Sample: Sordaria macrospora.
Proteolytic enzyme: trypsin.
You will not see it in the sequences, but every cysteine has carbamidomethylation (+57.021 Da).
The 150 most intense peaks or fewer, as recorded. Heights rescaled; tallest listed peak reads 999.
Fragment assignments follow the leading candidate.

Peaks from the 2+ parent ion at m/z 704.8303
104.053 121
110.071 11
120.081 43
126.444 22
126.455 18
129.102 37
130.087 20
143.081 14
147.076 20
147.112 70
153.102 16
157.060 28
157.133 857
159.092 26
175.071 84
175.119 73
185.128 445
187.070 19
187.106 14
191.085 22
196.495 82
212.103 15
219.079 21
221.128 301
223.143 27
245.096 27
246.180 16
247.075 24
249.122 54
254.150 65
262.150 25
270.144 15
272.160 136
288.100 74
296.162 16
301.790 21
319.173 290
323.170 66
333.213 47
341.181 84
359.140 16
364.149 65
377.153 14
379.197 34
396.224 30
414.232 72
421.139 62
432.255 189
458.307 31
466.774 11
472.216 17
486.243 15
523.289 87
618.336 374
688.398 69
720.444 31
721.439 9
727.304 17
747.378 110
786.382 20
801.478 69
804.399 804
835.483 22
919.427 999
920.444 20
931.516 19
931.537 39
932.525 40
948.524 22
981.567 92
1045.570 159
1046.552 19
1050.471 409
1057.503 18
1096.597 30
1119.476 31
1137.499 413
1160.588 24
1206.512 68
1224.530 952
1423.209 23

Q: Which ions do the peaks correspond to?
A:
immonium M	104.053
int SS-CO	147.076
int SS-H2O	157.060
a2	157.133
immonium W	159.092
int SS	175.071
y1	175.119
b2	185.128
int GE	187.070
int SM-CO	191.085
int SM	219.079
int MD	247.075
b3-H2O	254.150
y2	262.150
b3	272.160
y3	319.173
b4-H2O	341.181
int SSMD	421.139
y4	432.255
y5	618.336
y6	747.378
y7-H2O	786.382
y7	804.399
y8	919.427
y9	1050.471
y10	1137.499
y11-H2O	1206.512
y11	1224.530

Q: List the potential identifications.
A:
- ALSSMDGEWLGSR - very high, 99%
Probable second peptide in the scan: TFDPM[+15.9949]IQQVSVK, 2+, precursor 704.86. Ions: y1 147.112, y2 246.180, b2 249.122, y3 333.213, b3 364.149, y6 688.398, y7 801.478, y8 948.524, y9 1045.570